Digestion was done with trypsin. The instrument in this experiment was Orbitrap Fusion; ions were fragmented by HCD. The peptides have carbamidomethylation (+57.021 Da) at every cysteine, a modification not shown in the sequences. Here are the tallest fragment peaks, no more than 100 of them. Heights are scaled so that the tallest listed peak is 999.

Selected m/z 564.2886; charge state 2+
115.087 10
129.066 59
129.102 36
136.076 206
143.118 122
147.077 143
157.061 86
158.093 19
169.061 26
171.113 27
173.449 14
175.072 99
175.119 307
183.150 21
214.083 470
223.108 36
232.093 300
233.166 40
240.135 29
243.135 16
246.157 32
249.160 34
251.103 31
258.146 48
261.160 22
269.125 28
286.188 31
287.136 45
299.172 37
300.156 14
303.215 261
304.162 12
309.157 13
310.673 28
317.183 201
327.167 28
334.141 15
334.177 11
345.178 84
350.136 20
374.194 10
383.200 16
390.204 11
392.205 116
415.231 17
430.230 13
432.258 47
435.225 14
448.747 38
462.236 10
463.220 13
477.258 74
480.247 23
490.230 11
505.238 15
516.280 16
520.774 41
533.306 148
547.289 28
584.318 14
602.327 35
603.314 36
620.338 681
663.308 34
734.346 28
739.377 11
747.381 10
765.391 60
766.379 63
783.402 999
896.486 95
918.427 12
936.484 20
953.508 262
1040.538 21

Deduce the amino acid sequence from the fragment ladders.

The precursor's neutral mass is 1126.563 Da, given m/z 564.2886 and charge 2+.

In the y series, reading runs from the C-terminus and begins at water plus a proton (19.018):
y1 175.119: +156.101 = R
y2 303.215: +128.096 = K
y3 432.258: +129.043 = E
y4 533.306: +101.048 = T
y5 620.338: +87.032 = S
y6 783.402: +163.064 = Y
y7 896.486: +113.084 = L/I
y8 953.508: +57.022 = G
y9 1040.538: +87.030 = S
From the final y ion to the whole peptide (MH+): 87.03 = S

The b ions, taken from the N-terminus, build up from a proton (1.007):
b2 175.072: +174.065 = maybe S + S
b3 232.093: +57.021 = G
b4 345.178: +113.085 = L/I

Peptide: SSGLYSTEKR | calculated mass: 1126.562 Da. The mass differences alone cannot distinguish L from I.

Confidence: 99%
Peak annotations: 175.119 (y1 +R), 303.215 (y2 +K), 432.258 (y3 +E), 533.306 (y4 +T), 620.338 (y5 +S), 310.673 (y5^2), 783.402 (y6 +Y), 392.205 (y6^2), 896.486 (y7 +L), 448.747 (y7^2), 953.508 (y8 +G), 477.258 (y8^2), 1040.538 (y9 +S), 520.774 (y9^2), 175.072 (b2 +SS), 232.093 (b3 +G), 345.178 (b4 +L), 158.093 (y1-17), 286.188 (y2-17), 415.231 (y3-17), 516.280 (y4-17), 602.327 (y5-18), 603.314 (y5-17), 765.391 (y6-18), 766.379 (y6-17), 383.200 (y6-18^2), 936.484 (y8-17), 157.061 (b2-18), 214.083 (b3-18), 327.167 (b4-18), 490.230 (b5-18), 147.077 (a2), 317.183 (a4), 143.118 (int(GL-28)), 171.113 (int(GL)), 223.108 (int(YS-28)), 240.135 (int(EK-18)), 251.103 (int(YS)), 258.146 (int(EK)), 334.177 (int(GLY)), 136.076 (immonium Y)